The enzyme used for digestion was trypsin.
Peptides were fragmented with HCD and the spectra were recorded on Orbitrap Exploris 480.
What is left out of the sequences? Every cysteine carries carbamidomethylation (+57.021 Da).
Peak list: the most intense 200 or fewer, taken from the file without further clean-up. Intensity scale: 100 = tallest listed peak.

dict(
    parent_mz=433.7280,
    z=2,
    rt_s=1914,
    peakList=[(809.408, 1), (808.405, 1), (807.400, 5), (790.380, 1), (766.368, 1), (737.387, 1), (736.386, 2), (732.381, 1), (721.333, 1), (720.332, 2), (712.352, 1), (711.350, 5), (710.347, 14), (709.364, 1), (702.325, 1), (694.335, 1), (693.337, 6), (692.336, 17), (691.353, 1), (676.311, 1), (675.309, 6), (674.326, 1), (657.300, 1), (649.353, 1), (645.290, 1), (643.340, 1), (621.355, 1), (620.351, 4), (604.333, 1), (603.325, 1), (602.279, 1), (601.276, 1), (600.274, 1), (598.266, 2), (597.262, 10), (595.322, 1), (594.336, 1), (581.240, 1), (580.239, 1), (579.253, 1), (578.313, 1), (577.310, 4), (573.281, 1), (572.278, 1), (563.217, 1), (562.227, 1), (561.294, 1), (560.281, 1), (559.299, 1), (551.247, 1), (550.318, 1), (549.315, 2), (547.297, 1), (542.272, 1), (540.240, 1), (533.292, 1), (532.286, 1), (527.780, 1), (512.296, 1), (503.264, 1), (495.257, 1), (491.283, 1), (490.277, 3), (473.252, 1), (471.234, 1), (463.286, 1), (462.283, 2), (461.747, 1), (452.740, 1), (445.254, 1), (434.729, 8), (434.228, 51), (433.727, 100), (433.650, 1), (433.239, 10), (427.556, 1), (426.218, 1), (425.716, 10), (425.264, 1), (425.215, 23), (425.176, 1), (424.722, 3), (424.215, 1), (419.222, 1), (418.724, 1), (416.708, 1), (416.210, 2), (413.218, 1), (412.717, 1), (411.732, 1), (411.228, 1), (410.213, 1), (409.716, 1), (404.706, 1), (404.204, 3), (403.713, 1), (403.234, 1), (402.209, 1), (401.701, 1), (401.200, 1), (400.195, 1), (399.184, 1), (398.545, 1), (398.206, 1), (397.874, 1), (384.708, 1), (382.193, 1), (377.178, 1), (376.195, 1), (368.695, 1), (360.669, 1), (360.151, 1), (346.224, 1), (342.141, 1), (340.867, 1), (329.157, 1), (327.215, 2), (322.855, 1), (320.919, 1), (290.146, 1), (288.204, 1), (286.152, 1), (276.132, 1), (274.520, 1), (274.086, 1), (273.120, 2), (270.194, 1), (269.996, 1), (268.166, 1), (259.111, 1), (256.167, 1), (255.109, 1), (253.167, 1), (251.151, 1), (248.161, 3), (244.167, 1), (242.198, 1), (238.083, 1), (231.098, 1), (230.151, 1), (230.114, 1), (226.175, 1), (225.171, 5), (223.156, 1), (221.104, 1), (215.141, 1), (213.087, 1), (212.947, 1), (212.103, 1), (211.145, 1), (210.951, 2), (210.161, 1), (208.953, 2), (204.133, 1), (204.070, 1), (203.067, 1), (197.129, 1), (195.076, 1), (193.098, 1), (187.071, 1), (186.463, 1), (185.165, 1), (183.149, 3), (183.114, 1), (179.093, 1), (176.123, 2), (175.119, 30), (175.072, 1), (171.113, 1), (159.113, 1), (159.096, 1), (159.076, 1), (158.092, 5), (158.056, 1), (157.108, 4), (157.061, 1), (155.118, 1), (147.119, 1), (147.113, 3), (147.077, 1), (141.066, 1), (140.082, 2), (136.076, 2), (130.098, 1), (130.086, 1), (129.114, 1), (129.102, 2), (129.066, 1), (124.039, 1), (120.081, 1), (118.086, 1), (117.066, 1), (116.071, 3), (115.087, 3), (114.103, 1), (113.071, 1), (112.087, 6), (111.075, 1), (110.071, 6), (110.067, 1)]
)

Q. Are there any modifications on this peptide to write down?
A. No, none.

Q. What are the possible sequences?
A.
1. RLGYSDR (confidence 99%)

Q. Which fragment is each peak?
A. Imm-R-17 (112.087) | a1 (129.114) | Imm-Y (136.076) | y1-18 (157.108) | y1-17 (158.092) | y1-17 iso1 (159.096) | int(LG) (171.113) | int(SD-28) (175.072) | y1 (175.119) | y1 iso1 (176.123) | int(SD) (203.067) | int(SD) iso1 (204.070) | a2 (242.198) | b2-17 (253.167) | b2 (270.194) | y2-17 (273.120) | y2 (290.146) | b3 (327.215) | y3-17 (360.151) | y3 (377.178) | precursor-18(2+) (424.722) | precursor-17(2+) (425.215) | precursor-17(2+) iso1 (425.716) | precursor-17(2+) iso2 (426.218) | precursor(2+) (433.727) | precursor(2+) iso1 (434.228) | precursor(2+) iso2 (434.729) | a4 (462.283) | a4 iso1 (463.286) | b4-17 (473.252) | b4 (490.277) | b4 iso1 (491.283) | y4 (540.240) | a5 (549.315) | a5 iso1 (550.318) | b5-18 (559.299) | b5-17 (560.281) | b5 (577.310) | b5 iso1 (578.313) | y5-18 (579.253) | y5-17 (580.239) | y5-17 iso1 (581.240) | y5 (597.262) | y5 iso1 (598.266) | b6-18 (674.326) | b6-17 (675.309) | b6-17 iso1 (676.311) | b6 (692.336) | b6 iso1 (693.337) | b6 iso2 (694.335) | y6 (710.347) | y6 iso1 (711.350) | y6 iso2 (712.352)

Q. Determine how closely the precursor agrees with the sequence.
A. Calculation gives m/z 433.7276, hence an error of +1.0 ppm.

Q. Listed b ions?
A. b2, b3, b4, b5 and b6.